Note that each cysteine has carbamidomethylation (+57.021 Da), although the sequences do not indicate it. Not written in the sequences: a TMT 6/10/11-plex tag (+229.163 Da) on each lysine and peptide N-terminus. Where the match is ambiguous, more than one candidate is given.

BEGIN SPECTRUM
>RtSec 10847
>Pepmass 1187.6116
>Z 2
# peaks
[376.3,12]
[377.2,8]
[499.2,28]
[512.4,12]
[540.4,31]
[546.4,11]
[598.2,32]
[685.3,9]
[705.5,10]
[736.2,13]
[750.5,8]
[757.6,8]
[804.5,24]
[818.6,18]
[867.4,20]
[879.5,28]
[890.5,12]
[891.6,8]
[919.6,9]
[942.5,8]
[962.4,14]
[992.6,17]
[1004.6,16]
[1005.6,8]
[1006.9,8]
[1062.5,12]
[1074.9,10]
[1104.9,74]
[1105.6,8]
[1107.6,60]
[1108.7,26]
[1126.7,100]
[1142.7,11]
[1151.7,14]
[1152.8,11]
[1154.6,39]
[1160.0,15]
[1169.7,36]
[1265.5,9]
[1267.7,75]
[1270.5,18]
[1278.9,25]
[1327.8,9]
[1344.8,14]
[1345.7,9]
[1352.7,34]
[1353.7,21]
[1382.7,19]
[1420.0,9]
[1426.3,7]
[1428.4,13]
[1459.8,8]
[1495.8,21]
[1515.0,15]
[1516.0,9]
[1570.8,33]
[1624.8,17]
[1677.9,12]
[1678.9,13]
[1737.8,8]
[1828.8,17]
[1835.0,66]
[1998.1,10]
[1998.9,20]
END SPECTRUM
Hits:
#1 FYPLEIDYGQDEEAVK 99%
Chemical formula: C104[13C]8H166N20[15N]2O34 | Calculated mass: 2373.2146 Da | Precursor mass error: -2.5 ppm | Explained intensity: 41% | Bond coverage: 12 of 15 | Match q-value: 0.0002 | Observed mass: 2373.209 Da | Order not shown by the fragments: Y8-G9, A14-V15
Annotation:
376.3 → y1
546.4 → y3
804.5 → y5
919.6 → y6
1267.7 → y9
1382.7 → y10
1495.8 → y11
1624.8 → y12
1737.8 → y13
1835.0 → y14
1998.1 → y15
540.4 → b2
750.5 → b4
879.5 → b5
992.6 → b6
1107.6 → b7
1327.8 → b9
1570.8 → b11
1828.8 → b13
1998.9 → b15
512.4 → a2
1108.7 → b7 13C

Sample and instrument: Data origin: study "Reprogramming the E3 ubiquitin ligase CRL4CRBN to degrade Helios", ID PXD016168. Organism of origin: Homo sapiens. The sample: run type: fraction series; strain: Jurkat; material: cells; health: T-cell acute lymphoblastic leukemia cell line; time: 4 hours; tmt channels: vehicle (DMSO) x3, ALV1 1 µM, ALV2 1 µM; fraction: 23. Digestion protease: trypsin. Acquisition: CID on Orbitrap Fusion Lumos. Fragment masses are of low resolution, good to about 0.5 m/z.